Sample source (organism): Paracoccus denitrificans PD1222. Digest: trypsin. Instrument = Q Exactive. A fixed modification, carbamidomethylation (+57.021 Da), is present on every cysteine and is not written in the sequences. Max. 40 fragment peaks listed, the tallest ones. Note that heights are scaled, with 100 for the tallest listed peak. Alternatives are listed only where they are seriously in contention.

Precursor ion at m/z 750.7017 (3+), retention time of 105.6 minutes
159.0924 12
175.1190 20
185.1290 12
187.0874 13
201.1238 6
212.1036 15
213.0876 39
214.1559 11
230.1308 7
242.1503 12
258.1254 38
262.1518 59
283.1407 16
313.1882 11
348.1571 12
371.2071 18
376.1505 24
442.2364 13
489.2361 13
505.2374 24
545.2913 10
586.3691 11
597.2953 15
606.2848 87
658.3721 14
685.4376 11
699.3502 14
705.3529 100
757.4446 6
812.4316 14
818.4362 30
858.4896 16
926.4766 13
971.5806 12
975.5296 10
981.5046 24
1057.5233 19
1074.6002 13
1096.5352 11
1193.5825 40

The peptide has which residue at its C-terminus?
R (arginine).

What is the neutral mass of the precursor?
2249.083 Da, the result of (m/z minus 1.00728) times 3.

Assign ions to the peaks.
y1 +R = 175.1190; y2 +S = 262.1518; y4 +QD = 505.2374; y5 +T = 606.2848; y6 +V = 705.3529; y7 +L = 818.4362; y8 +Y = 981.5046; y9 +D = 1096.5352; y10 +P = 1193.5825; y10 2+ = 597.2953; b2 +AW = 258.1254; b3 +L = 371.2071; b6 +AEQ = 699.3502; b7 +I = 812.4316; b9 +GG = 926.4766; b10 +M = 1057.5233; a2 = 230.1308; internal LA = 185.1290; internal VT = 201.1238; internal PD = 213.0876; internal QI-CO = 214.1559; internal QI = 242.1503; internal PDY = 376.1505; internal PDYL = 489.2361; imm W = 159.0924

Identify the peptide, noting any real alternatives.
AWLAEQIGGMPDYLVTQDSR
Assignment confidence: 99%

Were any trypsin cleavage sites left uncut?
None.

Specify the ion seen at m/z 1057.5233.
mz=1057.5233; ion=b10; description=the first 10 residues (AWLAEQIGGM), charge 1+

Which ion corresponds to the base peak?
m/z: 705.3529 | Ion: y6 | Description: the last 6 residues (VTQDSR), charge 1+